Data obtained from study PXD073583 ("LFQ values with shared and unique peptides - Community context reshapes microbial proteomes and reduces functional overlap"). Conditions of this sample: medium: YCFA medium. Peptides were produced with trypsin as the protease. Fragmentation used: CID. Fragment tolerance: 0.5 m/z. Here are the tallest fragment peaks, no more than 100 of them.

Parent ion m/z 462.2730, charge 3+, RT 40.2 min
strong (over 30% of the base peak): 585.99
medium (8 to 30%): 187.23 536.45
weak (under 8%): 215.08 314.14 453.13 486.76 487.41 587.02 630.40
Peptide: TIVVGPISDEVKK - good
Mods: none
Precursor error: -0.1 ppm
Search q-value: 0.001
Protein match: Xaa-Pro aminopeptidase (SAMN02745229_03737, A0A1M6EIM7)
Protein positions: 430-442
Protein's organism: Butyrivibrio fibrisolvens
Neutral mass: 1383.797 Da
Peak identities: 486.76 (y9^2+) | 536.45 (y10^2+) | 585.99 (y11^2+) | 215.08 (b2) | 314.14 (b3) | 187.23 (a2)